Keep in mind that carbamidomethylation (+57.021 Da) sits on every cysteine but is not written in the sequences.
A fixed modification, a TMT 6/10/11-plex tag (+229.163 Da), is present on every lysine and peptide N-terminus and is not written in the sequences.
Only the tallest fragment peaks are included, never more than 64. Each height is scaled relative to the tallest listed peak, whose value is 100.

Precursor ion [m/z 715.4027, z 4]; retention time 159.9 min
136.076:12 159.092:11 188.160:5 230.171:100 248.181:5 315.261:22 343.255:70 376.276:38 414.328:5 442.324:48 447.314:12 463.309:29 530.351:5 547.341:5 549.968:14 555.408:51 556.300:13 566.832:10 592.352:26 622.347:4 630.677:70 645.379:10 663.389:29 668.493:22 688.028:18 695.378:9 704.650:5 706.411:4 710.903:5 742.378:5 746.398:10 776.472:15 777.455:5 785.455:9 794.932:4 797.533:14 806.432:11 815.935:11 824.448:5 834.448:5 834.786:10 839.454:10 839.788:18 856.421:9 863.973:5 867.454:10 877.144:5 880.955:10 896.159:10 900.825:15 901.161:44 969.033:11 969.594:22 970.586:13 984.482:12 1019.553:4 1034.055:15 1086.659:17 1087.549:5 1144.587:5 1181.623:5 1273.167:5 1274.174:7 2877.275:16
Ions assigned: cleaved tag 230.171, y14+++ 630.677, b1+ 343.255, b3+ 555.408, b2+ 442.324, y1+ 376.276, y4+ 663.389, y2+ 463.309, y3+ 592.352, a1+ 315.261, b4+ 668.493, y20+++ isotope 839.788, y16+++ 688.028, y5+ 776.472, y12+++ 549.968, b5+ 797.533, y12-NH3++ 815.935, y19+++ 806.432, b15-NH3++ 969.033, y11++ 746.398, y20+++ 839.454, y8++ 566.832, y4-H2O+ 645.379, y17-NH3++ 1087.549, prec-H2O++++ 710.903, b13++ 863.973, a2+ 414.328, y12++ 824.448, y9-H2O++ 622.347
Candidate: LVIIEGDLERTEERAELAESK [very strong, 99%]
Mods: only the fixed ones
Molecular formula: C118[13C]8H214N30[15N]2O42
Calculated monoisotopic mass: 2857.5802 Da
Explained intensity: 66%
Backbone bonds with an ion: 14 of 20
Species: Homo sapiens
Observed mass: 2857.582 Da

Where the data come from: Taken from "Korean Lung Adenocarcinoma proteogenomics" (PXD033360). Source organism: Homo sapiens. Recorded for this sample: material: lung tissue; clinical group: never-smoker lung adenocarcinoma without EGFR or ALK alteration; extract: tryptic peptides, high-pH reversed-phase fraction, global proteome; fraction: 9. The digesting enzyme was trypsin. The measurements used Q Exactive as the mass spectrometer and HCD for fragmentation.